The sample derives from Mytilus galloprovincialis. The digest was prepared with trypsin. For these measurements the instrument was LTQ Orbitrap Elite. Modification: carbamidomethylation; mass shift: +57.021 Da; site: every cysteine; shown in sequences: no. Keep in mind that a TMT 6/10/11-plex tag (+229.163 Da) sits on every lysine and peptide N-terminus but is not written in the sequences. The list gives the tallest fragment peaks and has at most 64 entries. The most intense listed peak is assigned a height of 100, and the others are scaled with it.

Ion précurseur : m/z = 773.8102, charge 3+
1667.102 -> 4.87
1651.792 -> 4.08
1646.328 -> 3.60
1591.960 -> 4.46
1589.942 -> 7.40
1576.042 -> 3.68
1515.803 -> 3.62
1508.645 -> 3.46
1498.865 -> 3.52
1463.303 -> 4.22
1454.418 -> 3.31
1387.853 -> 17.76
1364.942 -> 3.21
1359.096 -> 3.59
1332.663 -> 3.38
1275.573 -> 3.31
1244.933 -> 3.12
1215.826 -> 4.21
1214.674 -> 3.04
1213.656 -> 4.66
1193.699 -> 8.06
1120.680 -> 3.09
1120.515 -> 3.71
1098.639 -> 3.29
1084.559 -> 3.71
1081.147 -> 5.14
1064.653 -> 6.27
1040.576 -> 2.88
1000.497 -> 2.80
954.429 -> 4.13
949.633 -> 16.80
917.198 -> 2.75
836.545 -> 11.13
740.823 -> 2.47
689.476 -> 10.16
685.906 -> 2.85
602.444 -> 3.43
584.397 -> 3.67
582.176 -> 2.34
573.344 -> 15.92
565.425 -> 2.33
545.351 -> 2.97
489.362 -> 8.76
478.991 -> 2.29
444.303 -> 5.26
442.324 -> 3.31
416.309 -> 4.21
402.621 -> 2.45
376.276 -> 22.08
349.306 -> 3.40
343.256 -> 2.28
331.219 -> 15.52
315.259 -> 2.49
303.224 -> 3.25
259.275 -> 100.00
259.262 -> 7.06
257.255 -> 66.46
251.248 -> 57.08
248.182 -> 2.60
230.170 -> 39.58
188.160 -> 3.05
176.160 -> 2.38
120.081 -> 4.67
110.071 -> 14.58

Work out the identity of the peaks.
376.276 = y1 +K, 489.362 = y2 +I, 602.444 = y3 +L, 689.476 = y4 +S, 836.545 = y5 +F, 949.633 = y6 +L, 1064.653 = y7 +D, 1193.699 = y8 +E, 331.219 = b1 +T, 444.303 = b2 +I, 573.344 = b3 +E, 685.906 = b8²⁺, 303.224 = a1, 416.309 = a2, 545.351 = a3, 120.081 = immonium F, 230.170 = cleaved tag

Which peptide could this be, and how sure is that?
TIEPVKEDLFSLIK, probability 0.99

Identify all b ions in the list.
b1, b2, b3 and b8.

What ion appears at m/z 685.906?
The peak at m/z 685.906 belongs to b8²⁺, i.e. the first 8 residues (TIEPVKED), charge 2+.

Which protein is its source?
Amine oxidase domain-containing protein (MGAL_10B084711, A0A8B6G0H6), residues 232 to 245.

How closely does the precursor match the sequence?
Theoretical m/z 773.8096; mass error +0.8 ppm.